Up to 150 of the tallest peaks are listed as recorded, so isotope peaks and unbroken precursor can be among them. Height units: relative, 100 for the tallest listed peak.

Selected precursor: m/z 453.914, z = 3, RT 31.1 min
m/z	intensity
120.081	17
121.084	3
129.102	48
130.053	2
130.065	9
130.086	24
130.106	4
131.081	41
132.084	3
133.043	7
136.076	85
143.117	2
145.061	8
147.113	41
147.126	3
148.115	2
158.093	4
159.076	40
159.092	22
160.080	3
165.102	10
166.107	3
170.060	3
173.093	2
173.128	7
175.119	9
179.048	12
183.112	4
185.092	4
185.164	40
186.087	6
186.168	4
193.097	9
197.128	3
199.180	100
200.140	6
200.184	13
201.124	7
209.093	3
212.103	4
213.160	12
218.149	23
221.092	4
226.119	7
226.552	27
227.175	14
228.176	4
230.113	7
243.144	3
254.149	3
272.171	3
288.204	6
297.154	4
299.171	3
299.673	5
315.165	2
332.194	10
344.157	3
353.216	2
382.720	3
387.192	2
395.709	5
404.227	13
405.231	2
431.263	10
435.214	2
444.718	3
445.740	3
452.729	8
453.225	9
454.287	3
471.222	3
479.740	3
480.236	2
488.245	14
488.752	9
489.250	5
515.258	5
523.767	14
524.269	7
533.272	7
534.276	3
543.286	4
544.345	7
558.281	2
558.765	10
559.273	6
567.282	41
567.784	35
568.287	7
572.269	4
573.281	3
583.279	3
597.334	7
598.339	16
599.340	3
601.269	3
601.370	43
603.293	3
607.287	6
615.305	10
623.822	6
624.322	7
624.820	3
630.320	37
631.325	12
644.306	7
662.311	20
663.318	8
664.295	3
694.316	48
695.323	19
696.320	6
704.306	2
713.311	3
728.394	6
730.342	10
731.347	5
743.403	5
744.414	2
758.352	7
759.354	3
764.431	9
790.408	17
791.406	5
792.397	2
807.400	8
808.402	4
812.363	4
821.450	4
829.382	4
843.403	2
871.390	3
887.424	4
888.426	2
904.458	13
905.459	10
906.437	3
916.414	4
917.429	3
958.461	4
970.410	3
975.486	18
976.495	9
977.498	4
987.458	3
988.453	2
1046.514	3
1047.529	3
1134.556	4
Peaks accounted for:
y1	147.11
y2	218.15
y3	404.23
y4	533.27
y5	662.31
y6	790.41
y6 2+	395.71
y7	904.46
y8	975.49
y8 2+	488.25
y9	1046.51
y9 2+	523.77
y10 2+	567.28
y11 2+	623.82
b2	227.18
y1-H2O	129.10
y1-NH3	130.09
y2-H2O	200.14
y2-NH3	201.12
y4-H2O	515.26
y5-H2O	644.31
y6-NH3 2+	387.19
y7-NH3	887.42
y8-NH3	958.46
y8-NH3 2+	479.74
y10-H2O 2+	558.28
y10-NH3 2+	558.77
y11-NH3 2+	615.31
a2	199.18
int SAA-H2O	212.10
int SAA	230.11
int SAAN	344.16
imm W	159.09
y1 iso1	148.12
a2 iso1	200.18
b2 iso1	228.18
y3 iso1	405.23
y8 2+ iso1	488.75
y8 2+ iso2	489.25
y9 2+ iso1	524.27
y4 iso1	534.28
y10 2+ iso1	567.78
y10 2+ iso2	568.29
y11 2+ iso1	624.32
y11 2+ iso2	624.82
y5 iso1	663.32
y6 iso1	791.41
y7-NH3 iso1	888.43
y7 iso1	905.46
y8 iso1	976.50
y8 iso2	977.50
Best hit: LISAANKEEWAK
ID confidence: 0.99
PTMs: none; Calculated mass: 1358.7194 Da; Bonds covered: 11 of 11; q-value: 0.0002

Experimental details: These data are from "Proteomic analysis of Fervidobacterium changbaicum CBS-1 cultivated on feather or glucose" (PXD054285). Sample organism: Fervidobacterium changbaicum. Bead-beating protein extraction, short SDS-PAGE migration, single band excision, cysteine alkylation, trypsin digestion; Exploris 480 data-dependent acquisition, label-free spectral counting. Sample details: strain: CBS-1; genome: CP026721. Proteins were cut into peptides with trypsin. The measurements were made on Orbitrap Exploris 480.